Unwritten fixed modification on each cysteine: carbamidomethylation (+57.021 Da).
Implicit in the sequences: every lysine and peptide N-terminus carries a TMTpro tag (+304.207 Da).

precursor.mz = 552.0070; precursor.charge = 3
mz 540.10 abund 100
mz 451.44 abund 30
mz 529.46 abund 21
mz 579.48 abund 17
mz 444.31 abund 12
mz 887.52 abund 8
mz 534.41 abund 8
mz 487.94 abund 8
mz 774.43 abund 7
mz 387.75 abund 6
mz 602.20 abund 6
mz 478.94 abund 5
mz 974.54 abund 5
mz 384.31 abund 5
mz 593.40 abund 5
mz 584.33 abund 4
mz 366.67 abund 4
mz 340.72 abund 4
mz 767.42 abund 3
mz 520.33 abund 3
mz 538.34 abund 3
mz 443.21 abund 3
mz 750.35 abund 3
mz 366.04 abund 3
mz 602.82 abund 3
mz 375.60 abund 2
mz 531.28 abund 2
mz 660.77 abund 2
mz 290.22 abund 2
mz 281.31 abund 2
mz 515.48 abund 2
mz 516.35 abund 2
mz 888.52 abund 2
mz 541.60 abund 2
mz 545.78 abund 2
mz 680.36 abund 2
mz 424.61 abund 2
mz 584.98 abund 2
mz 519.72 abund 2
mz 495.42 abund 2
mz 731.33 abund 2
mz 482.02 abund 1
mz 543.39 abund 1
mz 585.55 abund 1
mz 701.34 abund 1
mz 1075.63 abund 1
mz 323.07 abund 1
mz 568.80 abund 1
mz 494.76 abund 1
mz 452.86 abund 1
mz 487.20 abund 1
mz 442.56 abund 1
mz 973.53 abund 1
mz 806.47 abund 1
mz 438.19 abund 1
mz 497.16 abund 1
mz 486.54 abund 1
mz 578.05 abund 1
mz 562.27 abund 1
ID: LINELSTQK, probability 0.99
Mods: only the fixed ones | Elemental formula: C61[13C]14H130N14[15N]4O22 | Precursor mass error: +2.0 ppm | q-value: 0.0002 | Taxon: Mus musculus | Precursor neutral mass: 1652.999 Da
Peaks accounted for: 451.44 -> y1, 579.48 -> y2, 290.22 -> y2²⁺, 340.72 -> y3²⁺, 767.42 -> y4, 384.31 -> y4²⁺, 531.28 -> b2, 774.43 -> b4, 387.75 -> b4²⁺, 887.52 -> b5, 444.31 -> b5²⁺, 974.54 -> b6, 487.94 -> b6²⁺, 1075.63 -> b7, 538.34 -> b7²⁺, 478.94 -> b6-H2O²⁺, 529.46 -> b7-H2O²⁺, 593.40 -> b8-H2O²⁺, 888.52 -> b5 iso1

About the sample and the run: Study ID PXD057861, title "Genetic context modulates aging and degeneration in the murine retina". Organism: Mus musculus. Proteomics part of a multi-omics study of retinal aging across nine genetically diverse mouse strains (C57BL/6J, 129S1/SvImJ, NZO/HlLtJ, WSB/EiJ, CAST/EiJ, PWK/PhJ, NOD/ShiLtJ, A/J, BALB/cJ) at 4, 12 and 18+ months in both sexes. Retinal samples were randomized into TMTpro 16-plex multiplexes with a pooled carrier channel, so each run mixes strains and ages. Experimental condition: material: retina; mixed conditions: nine mouse strains at 4, 12 and 18 months, both sexes, plus pooled carrier channel. Proteolysis: trypsin. Fragmentation: CID; instrument: Orbitrap Eclipse. Low-resolution MS/MS; allow 0.5 m/z on fragment masses.